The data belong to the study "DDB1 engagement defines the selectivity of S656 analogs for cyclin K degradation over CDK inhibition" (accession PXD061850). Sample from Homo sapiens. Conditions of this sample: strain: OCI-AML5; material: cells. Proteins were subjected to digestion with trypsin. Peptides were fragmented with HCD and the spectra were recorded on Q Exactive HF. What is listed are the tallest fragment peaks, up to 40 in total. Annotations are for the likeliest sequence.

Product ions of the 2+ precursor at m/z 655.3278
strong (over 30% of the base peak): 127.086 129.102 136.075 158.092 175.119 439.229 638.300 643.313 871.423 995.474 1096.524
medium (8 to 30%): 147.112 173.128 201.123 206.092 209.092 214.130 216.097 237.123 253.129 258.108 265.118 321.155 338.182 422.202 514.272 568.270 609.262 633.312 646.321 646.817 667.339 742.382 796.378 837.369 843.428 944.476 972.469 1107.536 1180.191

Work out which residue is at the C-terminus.
It is arginine (R).

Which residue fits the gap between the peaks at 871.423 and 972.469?
Between the peaks lies a gap of 101.046, matching threonine (T), for which the residue mass is 101.048.

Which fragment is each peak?
136.075 immonium Y
158.092 y1-NH3
175.119 y1
214.130 b1
237.123 TY-CO internal
258.108 QE internal
265.118 TY internal
321.155 y2-NH3
338.182 y2
422.202 y3-NH3
439.229 y3
514.272 b4
568.270 y4
643.313 b5
646.321 prec-H2O 2+
646.817 prec-NH3 2+
667.339 y5
742.382 b6
796.378 y6
843.428 a7
871.423 b7
944.476 a8
972.469 b8
995.474 y8
1096.524 y9

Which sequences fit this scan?
[Carbamidomethyl]-RTAQEVETYR, probability 0.90

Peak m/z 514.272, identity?
The peak at m/z 514.272 is assigned to b4, which represents the first 4 residues (RTAQ), charge 1+.